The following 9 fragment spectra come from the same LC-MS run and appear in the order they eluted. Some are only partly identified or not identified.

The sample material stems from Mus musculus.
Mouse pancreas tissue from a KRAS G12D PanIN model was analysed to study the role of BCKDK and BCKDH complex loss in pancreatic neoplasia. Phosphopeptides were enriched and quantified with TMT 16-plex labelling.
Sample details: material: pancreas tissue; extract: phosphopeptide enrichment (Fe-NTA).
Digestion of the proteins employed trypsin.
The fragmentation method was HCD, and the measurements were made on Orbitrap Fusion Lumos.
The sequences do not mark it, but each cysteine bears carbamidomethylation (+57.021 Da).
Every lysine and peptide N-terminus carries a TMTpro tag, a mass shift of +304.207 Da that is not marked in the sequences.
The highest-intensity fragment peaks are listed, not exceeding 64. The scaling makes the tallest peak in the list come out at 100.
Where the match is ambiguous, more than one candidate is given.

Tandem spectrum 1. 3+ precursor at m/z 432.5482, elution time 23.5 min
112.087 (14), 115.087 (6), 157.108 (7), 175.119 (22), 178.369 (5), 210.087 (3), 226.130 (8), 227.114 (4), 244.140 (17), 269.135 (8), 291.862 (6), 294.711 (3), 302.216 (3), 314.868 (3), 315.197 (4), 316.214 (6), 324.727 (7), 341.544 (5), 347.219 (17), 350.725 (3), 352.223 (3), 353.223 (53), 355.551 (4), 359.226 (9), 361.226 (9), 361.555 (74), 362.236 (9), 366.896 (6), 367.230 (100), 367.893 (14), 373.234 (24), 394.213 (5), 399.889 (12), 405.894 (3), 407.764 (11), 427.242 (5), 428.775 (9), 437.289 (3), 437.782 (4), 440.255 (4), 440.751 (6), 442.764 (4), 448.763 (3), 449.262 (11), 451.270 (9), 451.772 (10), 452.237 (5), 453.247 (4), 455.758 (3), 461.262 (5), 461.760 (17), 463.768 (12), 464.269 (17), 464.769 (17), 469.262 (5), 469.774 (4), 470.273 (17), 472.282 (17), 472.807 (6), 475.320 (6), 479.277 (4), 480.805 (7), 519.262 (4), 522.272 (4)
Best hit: GIRS[+79.9663]RS[+79.9663]R - high
Molecular formula: C40[13C]7H89N17[15N]2O19P2; Theoretical neutral mass: 1294.6233 Da; Bonds covered: 4 of 6; Protein match: Corepressor interacting with RBPJ 1 (Cir1, Q9DA19)
Fragment assignments:
112.087 14 immonium R-NH3
115.087 6 unassigned
157.108 7 y1-H2O
175.119 22 y1
178.369 5 unassigned
210.087 3 unassigned
226.130 8 unassigned
227.114 4 unassigned
244.140 17 y2-H3PO4
269.135 8 unassigned
291.862 6 unassigned
294.711 3 unassigned
302.216 3 unassigned
314.868 3 unassigned
315.197 4 unassigned
316.214 6 b3²⁺
324.727 7 unassigned
341.544 5 unassigned
347.219 17 unassigned
350.725 3 b4-H3PO4²⁺
352.223 3 unassigned
353.223 53 unassigned
355.551 4 unassigned
359.226 9 unassigned
361.226 9 unassigned
361.555 74 unassigned
362.236 9 b1
366.896 6 unassigned
367.230 100 unassigned
367.893 14 unassigned
373.234 24 unassigned
394.213 5 unassigned
399.889 12 precursor-H3PO4³⁺
405.894 3 unassigned
407.764 11 unassigned
427.242 5 unassigned
428.775 9 b5-H3PO4²⁺
437.289 3 unassigned
437.782 4 unassigned
440.255 4 unassigned
440.751 6 unassigned
442.764 4 unassigned
448.763 3 unassigned
449.262 11 unassigned
451.270 9 unassigned
451.772 10 unassigned
452.237 5 unassigned
453.247 4 unassigned
455.758 3 unassigned
461.262 5 unassigned
461.760 17 unassigned
463.768 12 unassigned
464.269 17 unassigned
464.769 17 unassigned
469.262 5 unassigned
469.774 4 unassigned
470.273 17 unassigned
472.282 17 unassigned
472.807 6 unassigned
475.320 6 b2
479.277 4 unassigned
480.805 7 unassigned
519.262 4 unassigned
522.272 4 unassigned

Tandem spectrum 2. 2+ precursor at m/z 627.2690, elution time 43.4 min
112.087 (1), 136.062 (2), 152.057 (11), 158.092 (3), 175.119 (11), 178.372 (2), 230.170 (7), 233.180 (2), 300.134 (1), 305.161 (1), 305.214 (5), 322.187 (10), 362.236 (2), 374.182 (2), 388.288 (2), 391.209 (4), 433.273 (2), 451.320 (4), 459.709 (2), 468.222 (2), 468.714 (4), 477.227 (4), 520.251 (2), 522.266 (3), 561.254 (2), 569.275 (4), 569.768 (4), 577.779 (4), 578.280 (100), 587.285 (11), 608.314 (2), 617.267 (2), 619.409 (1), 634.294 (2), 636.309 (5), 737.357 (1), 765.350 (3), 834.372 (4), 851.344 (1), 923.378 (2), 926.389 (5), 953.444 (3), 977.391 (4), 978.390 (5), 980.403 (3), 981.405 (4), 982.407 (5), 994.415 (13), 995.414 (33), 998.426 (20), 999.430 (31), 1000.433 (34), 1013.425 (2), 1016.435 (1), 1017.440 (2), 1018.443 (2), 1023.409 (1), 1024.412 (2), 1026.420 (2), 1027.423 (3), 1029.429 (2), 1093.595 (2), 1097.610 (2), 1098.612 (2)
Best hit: GCNES[+79.9663]FR - very high
Molecular formula: C42[13C]7H78N13[15N]2O19PS; Theoretical neutral mass: 1252.5232 Da; Bonds covered: 6 of 6
Fragment assignments:
112.087 1 immonium R-NH3
136.062 2 unassigned
152.057 11 unassigned
158.092 3 y1-NH3
175.119 11 y1
178.372 2 unassigned
230.170 7 unassigned
233.180 2 unassigned
300.134 1 unassigned
305.161 1 y2-NH3
305.214 5 intact tag
322.187 10 y2
362.236 2 b1
374.182 2 unassigned
388.288 2 unassigned
391.209 4 y3-H3PO4
433.273 2 unassigned
451.320 4 unassigned
459.709 2 unassigned
468.222 2 unassigned
468.714 4 unassigned
477.227 4 unassigned
520.251 2 y4-H3PO4
522.266 3 b2
561.254 2 unassigned
569.275 4 unassigned
569.768 4 unassigned
577.779 4 unassigned
578.280 100 precursor-H3PO4²⁺
587.285 11 unassigned
608.314 2 a3
617.267 2 unassigned
619.409 1 unassigned
634.294 2 y5-H3PO4
636.309 5 b3
737.357 1 a4
765.350 3 b4
834.372 4 b5-H3PO4
851.344 1 unassigned
923.378 2 unassigned
926.389 5 unassigned
953.444 3 unassigned
977.391 4 unassigned
978.390 5 unassigned
980.403 3 unassigned
981.405 4 unassigned
982.407 5 unassigned
994.415 13 unassigned
995.414 33 unassigned
998.426 20 unassigned
999.430 31 unassigned
1000.433 34 unassigned
1013.425 2 unassigned
1016.435 1 unassigned
1017.440 2 unassigned
1018.443 2 unassigned
1023.409 1 unassigned
1024.412 2 unassigned
1026.420 2 unassigned
1027.423 3 unassigned
1029.429 2 unassigned
1093.595 2 unassigned
1097.610 2 unassigned
1098.612 2 unassigned

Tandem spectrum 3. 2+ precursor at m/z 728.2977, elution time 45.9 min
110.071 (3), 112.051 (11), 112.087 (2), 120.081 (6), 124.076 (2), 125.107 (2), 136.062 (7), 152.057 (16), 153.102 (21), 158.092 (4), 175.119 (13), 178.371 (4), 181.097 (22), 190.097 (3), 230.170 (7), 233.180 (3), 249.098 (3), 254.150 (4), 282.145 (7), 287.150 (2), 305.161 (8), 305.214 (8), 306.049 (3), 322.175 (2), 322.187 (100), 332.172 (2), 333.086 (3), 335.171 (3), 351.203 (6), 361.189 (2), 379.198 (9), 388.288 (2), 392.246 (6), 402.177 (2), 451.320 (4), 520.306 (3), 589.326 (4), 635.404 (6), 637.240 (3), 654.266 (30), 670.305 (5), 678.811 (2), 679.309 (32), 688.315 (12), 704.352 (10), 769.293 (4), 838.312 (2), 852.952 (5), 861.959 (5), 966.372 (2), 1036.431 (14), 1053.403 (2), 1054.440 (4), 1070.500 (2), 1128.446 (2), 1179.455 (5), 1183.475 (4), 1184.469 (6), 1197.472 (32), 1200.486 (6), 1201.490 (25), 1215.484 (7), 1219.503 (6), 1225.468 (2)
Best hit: SQS[+79.9663]DCGDFR - very high
Molecular formula: C49[13C]7H88N15[15N]2O24PS; Theoretical neutral mass: 1454.5822 Da; Bonds covered: 6 of 8; Protein match: CapZ-interacting protein (Rcsd1, Q3UZA1)
Fragment assignments:
110.071 3 unassigned
112.051 11 unassigned
112.087 2 immonium R-NH3
120.081 6 immonium F
124.076 2 unassigned
125.107 2 unassigned
136.062 7 unassigned
152.057 16 unassigned
153.102 21 unassigned
158.092 4 y1-NH3
175.119 13 y1
178.371 4 unassigned
181.097 22 unassigned
190.097 3 unassigned
230.170 7 unassigned
233.180 3 unassigned
249.098 3 unassigned
254.150 4 unassigned
282.145 7 unassigned
287.150 2 unassigned
305.161 8 y2-NH3
305.214 8 intact tag
306.049 3 unassigned
322.175 2 unassigned
322.187 100 y2
332.172 2 unassigned
333.086 3 internal DCG
335.171 3 unassigned
351.203 6 unassigned
361.189 2 unassigned
379.198 9 unassigned
388.288 2 unassigned
392.246 6 b1
402.177 2 unassigned
451.320 4 unassigned
520.306 3 b2
589.326 4 b3-H3PO4
635.404 6 unassigned
637.240 3 y5-NH3
654.266 30 y5
670.305 5 unassigned
678.811 2 unassigned
679.309 32 precursor-H3PO4²⁺
688.315 12 unassigned
704.352 10 b4-H3PO4
769.293 4 y6
838.312 2 y7-H3PO4
852.952 5 unassigned
861.959 5 unassigned
966.372 2 y8-H3PO4
1036.431 14 b7-H3PO4
1053.403 2 unassigned
1054.440 4 unassigned
1070.500 2 unassigned
1128.446 2 unassigned
1179.455 5 unassigned
1183.475 4 unassigned
1184.469 6 unassigned
1197.472 32 unassigned
1200.486 6 unassigned
1201.490 25 unassigned
1215.484 7 unassigned
1219.503 6 unassigned
1225.468 2 unassigned

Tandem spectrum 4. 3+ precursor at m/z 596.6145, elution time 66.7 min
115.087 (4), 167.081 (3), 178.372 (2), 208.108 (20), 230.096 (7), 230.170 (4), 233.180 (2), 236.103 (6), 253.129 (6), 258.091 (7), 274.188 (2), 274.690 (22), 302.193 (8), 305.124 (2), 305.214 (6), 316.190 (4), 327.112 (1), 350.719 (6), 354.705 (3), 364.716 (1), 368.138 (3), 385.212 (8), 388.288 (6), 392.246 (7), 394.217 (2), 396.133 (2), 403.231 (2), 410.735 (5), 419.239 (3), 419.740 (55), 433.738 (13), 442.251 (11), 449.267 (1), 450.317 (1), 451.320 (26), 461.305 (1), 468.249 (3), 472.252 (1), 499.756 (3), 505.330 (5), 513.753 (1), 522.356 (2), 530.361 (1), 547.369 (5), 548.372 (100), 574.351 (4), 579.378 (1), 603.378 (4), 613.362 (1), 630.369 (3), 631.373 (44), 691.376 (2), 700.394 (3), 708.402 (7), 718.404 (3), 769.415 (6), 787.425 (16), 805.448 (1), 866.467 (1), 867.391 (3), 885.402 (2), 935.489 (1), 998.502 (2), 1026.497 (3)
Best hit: SLS[+79.9663]GSS[+79.9663]PCPK - high
Molecular formula: C57[13C]14H122N14[15N]4O28P2S; Theoretical neutral mass: 1786.8223 Da; Bonds covered: 6 of 9; Protein match: Serine/arginine repetitive matrix protein 2 (Srrm2, Q8BTI8)
Fragment assignments:
115.087 4 unassigned
167.081 3 unassigned
178.372 2 unassigned
208.108 20 unassigned
230.096 7 internal PC-CO
230.170 4 unassigned
233.180 2 unassigned
236.103 6 unassigned
253.129 6 unassigned
258.091 7 internal PC
274.188 2 unassigned
274.690 22 y2²⁺
302.193 8 unassigned
305.124 2 unassigned
305.214 6 intact tag
316.190 4 unassigned
327.112 1 unassigned
350.719 6 unassigned
354.705 3 y3²⁺
364.716 1 unassigned
368.138 3 unassigned
385.212 8 unassigned
388.288 6 unassigned
392.246 7 b1
394.217 2 unassigned
396.133 2 unassigned
403.231 2 y4²⁺
410.735 5 unassigned
419.239 3 unassigned
419.740 55 unassigned
433.738 13 unassigned
442.251 11 unassigned
449.267 1 unassigned
450.317 1 unassigned
451.320 26 y1
461.305 1 unassigned
468.249 3 unassigned
472.252 1 unassigned
499.756 3 unassigned
505.330 5 b2
513.753 1 unassigned
522.356 2 unassigned
530.361 1 y2-H2O
547.369 5 unassigned
548.372 100 y2
574.351 4 b3-H3PO4
579.378 1 unassigned
603.378 4 unassigned
613.362 1 unassigned
630.369 3 unassigned
631.373 44 b4-H3PO4
691.376 2 y3-NH3
700.394 3 unassigned
708.402 7 y3
718.404 3 b5-H3PO4
769.415 6 unassigned
787.425 16 unassigned
805.448 1 y4
866.467 1 unassigned
867.391 3 unassigned
885.402 2 b6-H3PO4
935.489 1 unassigned
998.502 2 unassigned
1026.497 3 unassigned

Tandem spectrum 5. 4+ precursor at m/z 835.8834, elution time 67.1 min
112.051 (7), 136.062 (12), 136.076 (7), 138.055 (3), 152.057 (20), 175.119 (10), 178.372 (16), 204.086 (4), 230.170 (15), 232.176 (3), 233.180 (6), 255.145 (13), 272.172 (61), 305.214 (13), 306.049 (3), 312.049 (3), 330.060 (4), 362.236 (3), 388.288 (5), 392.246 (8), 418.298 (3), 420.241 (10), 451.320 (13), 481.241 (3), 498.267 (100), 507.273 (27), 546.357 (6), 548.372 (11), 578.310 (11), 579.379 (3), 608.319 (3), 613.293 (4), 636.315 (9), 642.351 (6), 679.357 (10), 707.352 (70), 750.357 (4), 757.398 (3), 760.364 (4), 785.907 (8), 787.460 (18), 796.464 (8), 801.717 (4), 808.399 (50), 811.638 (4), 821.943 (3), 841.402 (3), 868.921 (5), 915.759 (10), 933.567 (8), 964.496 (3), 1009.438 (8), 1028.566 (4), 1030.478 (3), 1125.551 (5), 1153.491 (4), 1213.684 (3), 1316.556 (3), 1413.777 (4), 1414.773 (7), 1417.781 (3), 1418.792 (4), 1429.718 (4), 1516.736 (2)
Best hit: DSENSGDSGYPSEKRS[+79.9663]DLDDPEPR - low / DSENSGDSGYPS[+79.9663]EKRSDLDDPEPR - low
The fragments leave the site open.
Protein match: Eukaryotic elongation factor 2 kinase (Eef2k, O08796)
Fragment assignments (best match):
112.051 7 unassigned
136.062 12 unassigned
136.076 7 immonium Y
138.055 3 unassigned
152.057 20 unassigned
175.119 10 y1
178.372 16 unassigned
204.086 4 unassigned
230.170 15 unassigned
232.176 3 unassigned
233.180 6 unassigned
255.145 13 y2-NH3
272.172 61 y2
305.214 13 intact tag
306.049 3 unassigned
312.049 3 unassigned
330.060 4 unassigned
362.236 3 unassigned
388.288 5 unassigned
392.246 8 a1
418.298 3 unassigned
420.241 10 b1
451.320 13 unassigned
481.241 3 y4-NH3
498.267 100 y4
507.273 27 b2
546.357 6 unassigned
548.372 11 unassigned
578.310 11 unassigned
579.379 3 unassigned
608.319 3 a3
613.293 4 y5
636.315 9 b3
642.351 6 unassigned
679.357 10 unassigned
707.352 70 unassigned
750.357 4 b4
757.398 3 unassigned
760.364 4 unassigned
785.907 8 unassigned
787.460 18 unassigned
796.464 8 unassigned
801.717 4 unassigned
808.399 50 unassigned
811.638 4 unassigned
821.943 3 unassigned
841.402 3 y7
868.921 5 unassigned
915.759 10 unassigned
933.567 8 unassigned
964.496 3 unassigned
1009.438 8 b7
1028.566 4 unassigned
1030.478 3 unassigned
1125.551 5 unassigned
1153.491 4 b9
1213.684 3 unassigned
1316.556 3 b10
1413.777 4 unassigned
1414.773 7 unassigned
1417.781 3 unassigned
1418.792 4 unassigned
1429.718 4 unassigned
1516.736 2 unassigned

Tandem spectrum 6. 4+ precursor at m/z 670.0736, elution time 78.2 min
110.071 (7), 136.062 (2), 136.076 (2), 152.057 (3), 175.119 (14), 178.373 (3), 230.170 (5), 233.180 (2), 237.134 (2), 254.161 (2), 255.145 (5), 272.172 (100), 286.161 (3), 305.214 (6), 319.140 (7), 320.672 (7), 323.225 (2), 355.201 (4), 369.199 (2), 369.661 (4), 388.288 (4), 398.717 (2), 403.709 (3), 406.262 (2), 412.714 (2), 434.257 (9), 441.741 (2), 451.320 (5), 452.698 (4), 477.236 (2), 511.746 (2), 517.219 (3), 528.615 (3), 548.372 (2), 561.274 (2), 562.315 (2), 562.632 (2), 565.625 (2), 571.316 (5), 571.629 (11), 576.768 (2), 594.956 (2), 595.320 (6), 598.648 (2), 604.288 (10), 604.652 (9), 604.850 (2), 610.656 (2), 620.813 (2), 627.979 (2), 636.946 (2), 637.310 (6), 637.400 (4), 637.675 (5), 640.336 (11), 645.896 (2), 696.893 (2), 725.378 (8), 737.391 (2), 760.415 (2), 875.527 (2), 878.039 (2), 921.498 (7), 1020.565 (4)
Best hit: EHS[+79.9663]PS[+79.9663]ESEKEVVIADPR - moderate / EHS[+79.9663]PSES[+79.9663]EKEVVIADPR - very low
The fragments leave the site open.
Protein match: Transcriptional repressor NF-X1 (Nfx1, B1AY10)
Fragment assignments (best match):
110.071 7 immonium H
136.062 2 unassigned
136.076 2 unassigned
152.057 3 unassigned
175.119 14 y1
178.373 3 unassigned
230.170 5 unassigned
233.180 2 unassigned
237.134 2 unassigned
254.161 2 y2-H2O
255.145 5 y2-NH3
272.172 100 y2
286.161 3 b2²⁺
305.214 6 intact tag
319.140 7 unassigned
320.672 7 b3-H3PO4²⁺
323.225 2 unassigned
355.201 4 unassigned
369.199 2 b4-H3PO4²⁺
369.661 4 b3²⁺
388.288 4 unassigned
398.717 2 unassigned
403.709 3 unassigned
406.262 2 a1
412.714 2 unassigned
434.257 9 b1
441.741 2 unassigned
451.320 5 unassigned
452.698 4 b5-H3PO4²⁺
477.236 2 unassigned
511.746 2 unassigned
517.219 3 b6-H3PO4²⁺
528.615 3 unassigned
548.372 2 unassigned
561.274 2 unassigned
562.315 2 unassigned
562.632 2 unassigned
565.625 2 unassigned
571.316 5 b2
571.629 11 unassigned
576.768 2 unassigned
594.956 2 unassigned
595.320 6 unassigned
598.648 2 unassigned
604.288 10 unassigned
604.652 9 unassigned
604.850 2 unassigned
610.656 2 unassigned
620.813 2 unassigned
627.979 2 unassigned
636.946 2 b10³⁺
637.310 6 unassigned
637.400 4 unassigned
637.675 5 unassigned
640.336 11 b3-H3PO4
645.896 2 unassigned
696.893 2 unassigned
725.378 8 unassigned
737.391 2 b4-H3PO4
760.415 2 unassigned
875.527 2 unassigned
878.039 2 unassigned
921.498 7 y14-H3PO4²⁺
1020.565 4 unassigned

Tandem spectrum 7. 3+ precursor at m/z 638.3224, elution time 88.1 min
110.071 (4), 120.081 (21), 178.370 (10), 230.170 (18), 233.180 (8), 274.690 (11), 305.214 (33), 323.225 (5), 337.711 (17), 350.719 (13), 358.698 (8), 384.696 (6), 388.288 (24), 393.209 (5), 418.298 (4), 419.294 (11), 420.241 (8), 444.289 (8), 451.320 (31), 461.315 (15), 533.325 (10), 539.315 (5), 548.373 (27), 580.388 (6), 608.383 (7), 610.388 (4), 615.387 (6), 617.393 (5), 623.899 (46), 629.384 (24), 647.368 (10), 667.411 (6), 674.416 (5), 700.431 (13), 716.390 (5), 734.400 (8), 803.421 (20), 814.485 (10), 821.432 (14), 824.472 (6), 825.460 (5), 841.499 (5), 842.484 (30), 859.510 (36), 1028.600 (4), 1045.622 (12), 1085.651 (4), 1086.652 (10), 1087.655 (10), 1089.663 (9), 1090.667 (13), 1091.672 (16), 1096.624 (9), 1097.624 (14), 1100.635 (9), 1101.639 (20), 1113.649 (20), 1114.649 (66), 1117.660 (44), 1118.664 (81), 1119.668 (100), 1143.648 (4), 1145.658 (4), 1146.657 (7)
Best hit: DLNSSFETS[+79.9663]PK - high / DLNSSFET[+79.9663]SPK - very low
The fragments leave the site open.
Molecular formula: C68[13C]14H132N15[15N]4O30P; Theoretical neutral mass: 1911.9476 Da; Bonds covered: 7 of 10; Protein match: Serine/threonine-protein kinase VRK3 (Vrk3, Q8K3G5)
Fragment assignments (best match):
110.071 4 unassigned
120.081 21 immonium F
178.370 10 unassigned
230.170 18 unassigned
233.180 8 unassigned
274.690 11 y2²⁺
305.214 33 intact tag
323.225 5 unassigned
337.711 17 unassigned
350.719 13 unassigned
358.698 8 unassigned
384.696 6 unassigned
388.288 24 unassigned
393.209 5 unassigned
418.298 4 unassigned
419.294 11 unassigned
420.241 8 b1
444.289 8 unassigned
451.320 31 y1
461.315 15 unassigned
533.325 10 b2
539.315 5 unassigned
548.373 27 y2
580.388 6 unassigned
608.383 7 unassigned
610.388 4 unassigned
615.387 6 unassigned
617.393 5 y3-H3PO4
623.899 46 unassigned
629.384 24 unassigned
647.368 10 b3
667.411 6 unassigned
674.416 5 unassigned
700.431 13 unassigned
716.390 5 b4-H2O
734.400 8 b4
803.421 20 b5-H2O
814.485 10 unassigned
821.432 14 b5
824.472 6 unassigned
825.460 5 unassigned
841.499 5 unassigned
842.484 30 unassigned
859.510 36 unassigned
1028.600 4 unassigned
1045.622 12 unassigned
1085.651 4 unassigned
1086.652 10 unassigned
1087.655 10 unassigned
1089.663 9 unassigned
1090.667 13 unassigned
1091.672 16 unassigned
1096.624 9 unassigned
1097.624 14 unassigned
1100.635 9 unassigned
1101.639 20 unassigned
1113.649 20 unassigned
1114.649 66 unassigned
1117.660 44 unassigned
1118.664 81 unassigned
1119.668 100 unassigned
1143.648 4 unassigned
1145.658 4 unassigned
1146.657 7 unassigned

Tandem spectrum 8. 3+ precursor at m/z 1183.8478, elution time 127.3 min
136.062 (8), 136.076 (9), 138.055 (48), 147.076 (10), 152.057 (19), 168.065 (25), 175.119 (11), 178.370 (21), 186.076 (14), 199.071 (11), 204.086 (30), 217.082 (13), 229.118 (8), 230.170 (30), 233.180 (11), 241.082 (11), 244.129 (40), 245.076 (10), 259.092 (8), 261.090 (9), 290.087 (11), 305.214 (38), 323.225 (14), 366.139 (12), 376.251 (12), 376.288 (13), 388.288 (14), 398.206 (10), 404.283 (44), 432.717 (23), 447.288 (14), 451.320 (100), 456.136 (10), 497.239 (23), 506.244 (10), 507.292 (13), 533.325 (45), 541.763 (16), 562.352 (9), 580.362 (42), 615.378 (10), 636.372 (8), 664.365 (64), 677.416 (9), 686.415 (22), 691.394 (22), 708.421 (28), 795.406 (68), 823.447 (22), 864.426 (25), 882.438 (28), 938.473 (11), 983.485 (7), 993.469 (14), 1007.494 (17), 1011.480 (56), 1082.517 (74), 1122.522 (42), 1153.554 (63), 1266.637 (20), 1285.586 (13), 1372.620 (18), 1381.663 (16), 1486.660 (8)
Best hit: VEMMSEAALNGNGEDLNSYDS[+79.9663]DDQEK - high
Molecular formula: C130[13C]14H228N33[15N]4O60PS2; Theoretical neutral mass: 3548.5457 Da; Bonds covered: 14 of 25; Protein match: CAP-Gly domain-containing linker protein 1 (Clip1, Q922J3)
Fragment assignments:
136.062 8 unassigned
136.076 9 immonium Y
138.055 48 unassigned
147.076 10 unassigned
152.057 19 unassigned
168.065 25 unassigned
175.119 11 unassigned
178.370 21 unassigned
186.076 14 unassigned
199.071 11 internal SE-H2O
204.086 30 unassigned
217.082 13 internal SE
229.118 8 internal DL
230.170 30 unassigned
233.180 11 unassigned
241.082 11 unassigned
244.129 40 unassigned
245.076 10 internal ED
259.092 8 unassigned
261.090 9 internal EM
290.087 11 unassigned
305.214 38 intact tag
323.225 14 unassigned
366.139 12 unassigned
376.251 12 unassigned
376.288 13 a1
388.288 14 unassigned
398.206 10 unassigned
404.283 44 b1
432.717 23 unassigned
447.288 14 unassigned
451.320 100 y1
456.136 10 unassigned
497.239 23 unassigned
506.244 10 unassigned
507.292 13 unassigned
533.325 45 b2
541.763 16 unassigned
562.352 9 y2-H2O
580.362 42 y2
615.378 10 unassigned
636.372 8 a3
664.365 64 b3
677.416 9 unassigned
686.415 22 unassigned
691.394 22 y3-NH3
708.421 28 y3
795.406 68 b4
823.447 22 y4
864.426 25 b5-H2O
882.438 28 b5
938.473 11 y5
983.485 7 a6
993.469 14 b6-H2O
1007.494 17 y6-H3PO4
1011.480 56 b6
1082.517 74 b7
1122.522 42 y7-H3PO4
1153.554 63 b8
1266.637 20 b9
1285.586 13 y8-H3PO4
1372.620 18 y9-H3PO4
1381.663 16 unassigned
1486.660 8 y10-H3PO4

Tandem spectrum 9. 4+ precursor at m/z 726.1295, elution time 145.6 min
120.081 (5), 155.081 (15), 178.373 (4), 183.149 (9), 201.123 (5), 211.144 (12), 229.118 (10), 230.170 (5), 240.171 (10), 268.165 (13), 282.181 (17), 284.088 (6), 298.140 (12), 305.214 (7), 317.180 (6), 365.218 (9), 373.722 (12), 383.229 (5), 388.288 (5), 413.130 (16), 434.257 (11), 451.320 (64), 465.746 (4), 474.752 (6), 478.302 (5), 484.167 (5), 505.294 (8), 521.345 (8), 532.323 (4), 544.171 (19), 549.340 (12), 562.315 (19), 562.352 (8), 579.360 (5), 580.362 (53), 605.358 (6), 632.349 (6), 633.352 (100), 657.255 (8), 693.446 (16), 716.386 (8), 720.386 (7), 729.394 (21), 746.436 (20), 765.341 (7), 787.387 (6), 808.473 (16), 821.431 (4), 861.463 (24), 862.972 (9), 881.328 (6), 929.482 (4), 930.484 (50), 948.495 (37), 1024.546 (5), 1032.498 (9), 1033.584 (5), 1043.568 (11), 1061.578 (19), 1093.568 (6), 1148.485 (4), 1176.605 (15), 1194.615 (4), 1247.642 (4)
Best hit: EAGALDSLPGIPLATS[+79.9663]SEDLEK - moderate / EAGALDSLPGIPLAT[+79.9663]SSEDLEK - very low / EAGALDSLPGIPLATSS[+79.9663]EDLEK - very low
The fragments leave the site open.
Protein match: Galanin peptides (Gal, P47212)
Fragment assignments (best match):
120.081 5 unassigned
155.081 15 internal PG
178.373 4 unassigned
183.149 9 internal LP-CO
201.123 5 internal SL
211.144 12 internal LP
229.118 10 internal LD
230.170 5 unassigned
240.171 10 unassigned
268.165 13 internal LPG
282.181 17 internal PLA
284.088 6 unassigned
298.140 12 unassigned
305.214 7 intact tag
317.180 6 unassigned
365.218 9 internal PGIP
373.722 12 unassigned
383.229 5 internal PLAT
388.288 5 unassigned
413.130 16 unassigned
434.257 11 b1
451.320 64 y1
465.746 4 unassigned
474.752 6 unassigned
478.302 5 internal PGIPL
484.167 5 unassigned
505.294 8 b2
521.345 8 unassigned
532.323 4 unassigned
544.171 19 unassigned
549.340 12 internal PGIPLA
562.315 19 b3
562.352 8 y2-H2O
579.360 5 unassigned
580.362 53 y2
605.358 6 a4
632.349 6 unassigned
633.352 100 b4
657.255 8 unassigned
693.446 16 y3
716.386 8 unassigned
720.386 7 unassigned
729.394 21 unassigned
746.436 20 b5
765.341 7 unassigned
787.387 6 y11²⁺
808.473 16 y4
821.431 4 unassigned
861.463 24 b6
862.972 9 unassigned
881.328 6 unassigned
929.482 4 unassigned
930.484 50 b7-H2O
948.495 37 b7
1024.546 5 y6
1032.498 9 unassigned
1033.584 5 a8
1043.568 11 b8-H2O
1061.578 19 b8
1093.568 6 y7-H3PO4
1148.485 4 unassigned
1176.605 15 unassigned
1194.615 4 y8-H3PO4
1247.642 4 unassigned